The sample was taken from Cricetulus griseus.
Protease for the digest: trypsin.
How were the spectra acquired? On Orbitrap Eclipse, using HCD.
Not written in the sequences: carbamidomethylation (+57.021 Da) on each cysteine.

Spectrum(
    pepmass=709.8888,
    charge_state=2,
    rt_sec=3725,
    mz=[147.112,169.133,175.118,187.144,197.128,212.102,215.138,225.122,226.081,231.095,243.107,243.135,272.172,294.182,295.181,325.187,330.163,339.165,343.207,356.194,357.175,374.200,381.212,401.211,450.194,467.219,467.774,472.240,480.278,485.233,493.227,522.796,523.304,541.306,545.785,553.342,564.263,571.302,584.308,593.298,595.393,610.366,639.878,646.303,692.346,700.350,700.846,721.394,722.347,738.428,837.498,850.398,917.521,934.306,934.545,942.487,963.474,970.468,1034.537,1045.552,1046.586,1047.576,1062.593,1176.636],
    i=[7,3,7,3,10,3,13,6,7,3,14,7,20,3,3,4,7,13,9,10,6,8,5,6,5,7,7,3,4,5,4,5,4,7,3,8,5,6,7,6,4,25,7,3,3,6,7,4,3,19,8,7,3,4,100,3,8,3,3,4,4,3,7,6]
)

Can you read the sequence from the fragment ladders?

For precursor m/z 709.8888 and charge 2+: neutral mass 1417.763 Da.

y series, read from the C-terminus, starting from water plus a proton (19.018):
y1 175.118: +156.100 = R
y2 272.172: +97.054 = P
y3 343.207: +71.035 = A
y5 553.342: +210.135 = perhaps L/I + P (order unknown)
y6 610.366: +57.024 = G
y7 738.428: +128.062 = Q
y8 837.498: +99.070 = V
y9 934.545: +97.047 = P
y10 1062.593: +128.048 = Q
y11 1176.636: +114.043 = N
End of the y ladder to MH+: 242.13 = perhaps E + L/I, or K + N (order unknown)

b series, read from the N-terminus, starting from a proton (1.007):
b2 243.135: +242.128 = perhaps E + L/I, or K + N (order unknown)
b3 357.175: +114.040 = N
b4 485.233: +128.058 = Q
b 963.474: +478.241 = a gap of unknown composition

Across the two ladders, b 963.474 to the complement of y 553.342: 97.04 = P
Across the two ladders, b 963.474 to the complement of y 343.207: 113.10 = L/I

Partial sequence: [242.128 Da]NQPVQGPLAPR. Any L could be I.

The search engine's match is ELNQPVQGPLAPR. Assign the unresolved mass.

- EL: calculated 242.127, observed 242.128
Calculated mass 1417.768 Da; observed 1417.763 Da.

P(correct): 99%
Peaks accounted for: {"169.133": "int(PV-CO)", "175.118": "y1", "197.128": "int(PV)", "215.138": "a2", "225.122": "b2-H2O", "243.107": "int(NQ)", "243.135": "b2", "272.172": "y2", "325.187": "int(QPV)", "339.165": "b3-H2O", "343.207": "y3", "356.194": "int(LNQ)", "357.175": "b3", "467.219": "b4-H2O", "467.774": "y9++", "485.233": "b4", "553.342": "y5", "610.366": "y6", "721.394": "y7-NH3", "738.428": "y7", "837.498": "y8", "917.521": "y9-NH3", "934.545": "y9", "963.474": "b9", "1062.593": "y10", "1176.636": "y11"}